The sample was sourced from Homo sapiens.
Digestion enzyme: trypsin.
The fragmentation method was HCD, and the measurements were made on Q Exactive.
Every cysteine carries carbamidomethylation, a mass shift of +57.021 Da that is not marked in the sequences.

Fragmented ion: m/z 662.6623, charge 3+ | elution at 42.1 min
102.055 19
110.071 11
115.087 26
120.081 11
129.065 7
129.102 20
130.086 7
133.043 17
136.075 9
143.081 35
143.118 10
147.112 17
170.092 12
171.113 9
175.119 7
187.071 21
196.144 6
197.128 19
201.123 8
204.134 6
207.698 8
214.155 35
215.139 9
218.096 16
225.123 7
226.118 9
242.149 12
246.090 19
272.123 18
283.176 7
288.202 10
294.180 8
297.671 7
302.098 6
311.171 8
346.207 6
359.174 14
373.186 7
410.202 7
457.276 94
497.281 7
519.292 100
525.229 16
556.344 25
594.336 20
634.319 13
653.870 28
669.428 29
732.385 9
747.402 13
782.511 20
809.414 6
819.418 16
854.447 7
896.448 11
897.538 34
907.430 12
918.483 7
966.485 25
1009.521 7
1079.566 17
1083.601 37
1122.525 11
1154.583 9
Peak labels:
  147.112 y1 +K
  294.180 y2 +F
  519.292 y5 +PGA
  634.319 y6 +D
  747.402 y7 +L
  907.430 y8 +C
  1122.525 y11 +SGA
  143.081 b2 +AA
  272.123 b3 +Q[Deamidated]
  129.102 y1-H2O
  130.086 y1-NH3
  115.087 a2
  226.118 PGA internal
  242.149 IGA internal
  373.186 PGAF internal
  110.071 imm H
  120.081 imm F
  133.043 imm C(cam)
Sequence: AAQ[Deamidated]IGAHTLSGACLDPGAFK
Confidence: 90%
PTMs: deamidation on Q3; Calculated mass: 1984.9677 Da; Precursor mass error: -1.3 ppm; From protein: Electron transfer flavoprotein-ubiquinone oxidoreductase, mitochondrial (ETFDH, Q16134); Position in protein: 106-125; Neutral mass: 1984.965 Da